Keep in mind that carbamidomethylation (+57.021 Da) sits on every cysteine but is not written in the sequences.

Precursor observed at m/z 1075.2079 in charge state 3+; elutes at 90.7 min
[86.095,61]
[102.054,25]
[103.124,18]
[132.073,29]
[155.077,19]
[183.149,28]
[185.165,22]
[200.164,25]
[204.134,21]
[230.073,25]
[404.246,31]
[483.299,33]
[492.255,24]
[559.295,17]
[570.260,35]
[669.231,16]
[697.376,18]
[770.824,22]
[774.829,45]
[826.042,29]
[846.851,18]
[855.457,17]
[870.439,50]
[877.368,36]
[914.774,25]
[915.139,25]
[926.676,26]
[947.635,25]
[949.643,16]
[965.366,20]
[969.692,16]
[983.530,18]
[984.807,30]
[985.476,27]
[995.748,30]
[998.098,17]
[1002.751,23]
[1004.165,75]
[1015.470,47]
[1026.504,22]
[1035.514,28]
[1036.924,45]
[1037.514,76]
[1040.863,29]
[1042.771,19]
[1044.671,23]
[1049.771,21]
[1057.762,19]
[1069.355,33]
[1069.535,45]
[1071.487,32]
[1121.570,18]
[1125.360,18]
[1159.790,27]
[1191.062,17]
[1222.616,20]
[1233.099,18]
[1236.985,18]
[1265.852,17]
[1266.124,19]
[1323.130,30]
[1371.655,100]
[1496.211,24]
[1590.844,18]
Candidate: LTGPIPDSFGEFRGEDFYLVLSHNQLSGK
Posterior probability: 60%
Alternative assignments: -
Fragment ions:
204.134 y2+
404.246 y4+
870.439 y8+
983.530 y9+
1323.130 y23++
1371.655 y24++
1037.514 y28+++
1496.211 y27-H2O++
1069.535 prec-NH3+++
86.095 Imm-L/I
102.054 Imm-E

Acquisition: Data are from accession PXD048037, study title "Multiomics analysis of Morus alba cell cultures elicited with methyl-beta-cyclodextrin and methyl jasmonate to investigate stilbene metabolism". organism=Morus alba. For digestion, trypsin was used. Tandem mass spectra were obtained on 6550 iFunnel Q-TOF LC/MS by means of CID fragmentation.